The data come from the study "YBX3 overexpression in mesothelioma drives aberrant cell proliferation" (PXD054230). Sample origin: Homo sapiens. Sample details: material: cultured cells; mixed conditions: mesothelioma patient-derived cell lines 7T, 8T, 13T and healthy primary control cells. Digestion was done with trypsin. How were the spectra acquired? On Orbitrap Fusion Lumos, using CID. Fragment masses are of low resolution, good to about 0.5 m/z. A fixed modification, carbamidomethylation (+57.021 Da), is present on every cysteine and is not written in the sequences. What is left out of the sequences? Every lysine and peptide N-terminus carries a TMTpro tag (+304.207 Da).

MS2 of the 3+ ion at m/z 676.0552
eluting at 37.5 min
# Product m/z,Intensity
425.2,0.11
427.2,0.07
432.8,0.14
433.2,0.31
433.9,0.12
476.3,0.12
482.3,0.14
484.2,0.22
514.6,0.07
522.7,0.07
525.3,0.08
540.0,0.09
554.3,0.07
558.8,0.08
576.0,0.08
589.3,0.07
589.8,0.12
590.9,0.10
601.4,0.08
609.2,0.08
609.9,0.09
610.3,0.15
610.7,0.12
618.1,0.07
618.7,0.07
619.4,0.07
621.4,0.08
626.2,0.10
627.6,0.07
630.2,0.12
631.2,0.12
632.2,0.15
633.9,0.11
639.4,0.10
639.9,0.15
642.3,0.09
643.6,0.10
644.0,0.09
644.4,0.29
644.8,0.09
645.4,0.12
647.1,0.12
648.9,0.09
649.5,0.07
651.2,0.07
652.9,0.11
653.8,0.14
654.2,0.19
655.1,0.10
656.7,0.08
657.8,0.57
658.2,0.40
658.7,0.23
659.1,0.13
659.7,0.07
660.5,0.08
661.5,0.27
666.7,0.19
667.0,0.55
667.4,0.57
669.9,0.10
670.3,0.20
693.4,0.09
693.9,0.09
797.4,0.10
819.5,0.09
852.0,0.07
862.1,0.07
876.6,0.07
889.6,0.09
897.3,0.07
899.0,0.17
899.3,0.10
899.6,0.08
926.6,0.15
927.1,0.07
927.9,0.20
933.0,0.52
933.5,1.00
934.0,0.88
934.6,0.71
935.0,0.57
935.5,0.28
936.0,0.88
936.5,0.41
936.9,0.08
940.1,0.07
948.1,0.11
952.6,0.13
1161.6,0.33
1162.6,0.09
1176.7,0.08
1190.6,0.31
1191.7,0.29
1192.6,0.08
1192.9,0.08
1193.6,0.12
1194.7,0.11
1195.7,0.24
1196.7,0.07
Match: QKPSTSQSQGLTR
Confidence in the match: 90%
Could also be: none
Elemental formula: C73[13C]14H150N22[15N]4O28
Precursor error: -1.3 ppm
Intensity explained: 8%
Bonds covered: 6 of 12
Organism: Homo sapiens
Observed mass: 2025.144 Da
Stretches of unproven order: P3-T5, Q7-G10, L11-T12
Assigned peaks: b(1) (433.2), b(5)^2 (576.0), b(6)^2 (619.4), parent-H2O^3 (670.3), y(12)^2 (797.4), b(10)^2 (819.5), b(12)^2 (926.6), y(11) (1161.6), y(11) isotope (1162.6)